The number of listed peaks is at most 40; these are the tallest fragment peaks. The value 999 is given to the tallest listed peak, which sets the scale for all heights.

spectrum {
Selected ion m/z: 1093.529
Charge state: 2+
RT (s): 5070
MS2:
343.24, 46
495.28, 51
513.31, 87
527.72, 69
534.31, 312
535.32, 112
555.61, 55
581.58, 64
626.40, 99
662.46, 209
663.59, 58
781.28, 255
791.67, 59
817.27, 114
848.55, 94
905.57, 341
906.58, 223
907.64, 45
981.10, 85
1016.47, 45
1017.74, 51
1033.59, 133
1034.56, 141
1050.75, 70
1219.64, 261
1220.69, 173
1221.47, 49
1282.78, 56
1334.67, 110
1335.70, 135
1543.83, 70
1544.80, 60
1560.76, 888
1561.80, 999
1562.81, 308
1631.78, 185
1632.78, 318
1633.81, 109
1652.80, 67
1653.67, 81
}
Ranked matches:
1. LIGGDVAPEDWQGGEGAPVYR	99%
Monoisotopic mass: 2185.0440 Da | Matched intensity: 71% | Backbone bonds with an ion: 9 of 20 | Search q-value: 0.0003 | Precursor neutral mass: 2185.043 Da | Stretches of unproven order: L1-V6, P8-E9, G14-E15, G16-A17, P18-R21
Assignments:
534.31  y4
662.46  y6
848.55  y8
905.57  y9
1033.59  y10
1219.64  y11
1334.67  y12
1560.76  y14
781.28  y14(2+)
1631.78  y15
626.40  b7
1652.80  b17
1016.47  y10-NH3
1543.83  y14-NH3
535.32  y4 13C
663.59  y6 13C
906.58  y9 13C
1220.69  y11 13C
1544.80  y14-NH3 13C
1561.80  y14 13C
1653.67  b17 13C

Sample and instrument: The study's record names Triticum aestivum and [Pennisetum] glaucum subsp. monodii. The digesting enzyme was trypsin. The peptide ions were fragmented by CID; the mass spectrometer was LTQ Orbitrap Elite. Low-resolution MS/MS; allow 0.5 m/z on fragment masses.